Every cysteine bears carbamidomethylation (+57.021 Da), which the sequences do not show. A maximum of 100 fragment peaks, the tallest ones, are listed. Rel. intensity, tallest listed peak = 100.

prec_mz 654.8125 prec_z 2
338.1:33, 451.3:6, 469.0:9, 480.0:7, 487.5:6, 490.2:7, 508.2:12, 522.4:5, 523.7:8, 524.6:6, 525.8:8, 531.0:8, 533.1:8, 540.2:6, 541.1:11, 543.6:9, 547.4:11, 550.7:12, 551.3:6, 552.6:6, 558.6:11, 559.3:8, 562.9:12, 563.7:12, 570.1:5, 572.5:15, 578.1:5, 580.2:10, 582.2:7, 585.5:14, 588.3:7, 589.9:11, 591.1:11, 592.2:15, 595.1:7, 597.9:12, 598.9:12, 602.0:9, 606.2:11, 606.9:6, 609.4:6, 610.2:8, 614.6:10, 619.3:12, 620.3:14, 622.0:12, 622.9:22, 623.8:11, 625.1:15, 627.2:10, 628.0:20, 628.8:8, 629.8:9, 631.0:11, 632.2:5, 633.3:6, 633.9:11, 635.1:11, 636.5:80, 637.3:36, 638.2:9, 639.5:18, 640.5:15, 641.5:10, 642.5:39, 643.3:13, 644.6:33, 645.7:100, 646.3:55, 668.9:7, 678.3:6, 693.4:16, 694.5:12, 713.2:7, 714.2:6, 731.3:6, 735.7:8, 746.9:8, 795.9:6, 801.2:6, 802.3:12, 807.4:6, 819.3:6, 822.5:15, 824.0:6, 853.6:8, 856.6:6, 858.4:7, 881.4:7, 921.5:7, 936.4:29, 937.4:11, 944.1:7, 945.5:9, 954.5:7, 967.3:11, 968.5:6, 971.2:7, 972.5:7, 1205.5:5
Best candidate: DGSLNENAGIYR
Confidence: firm, 99%
Alternatives: none in contention
Modifications: none
Calculated mass: 1307.6106 Da
Precursor error: -0.1 ppm
Intensity explained: 21%
Cleavages seen: 6 of 11
Neutral mass: 1307.610 Da
Stretches of unproven order: D1-L4, N7-A8, Y11-R12
Interpreted peaks:
* 645.7 = precursor-H2O 2+
* 338.1 = y2
* 936.4 = y8
* 693.4 = y6
* 822.5 = y7
* 508.2 = y4
* 937.4 = y8 13C
* 469.0 = y8 2+ or b5-H2O
* 954.5 = b10-NH3
* 490.2 = y4-H2O
* 858.4 = b9
* 713.2 = b7-NH3
* 801.2 = b8
* 451.3 = y3

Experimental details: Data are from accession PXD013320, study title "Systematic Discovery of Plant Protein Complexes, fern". Species: Ceratopteris richardii. Sample details: run type: fraction series; material: frond extract; extract: native extract, size exclusion chromatography. The enzyme used for digestion was trypsin. Mass spectrometer: Orbitrap Fusion. Fragment tolerance: 0.5 m/z.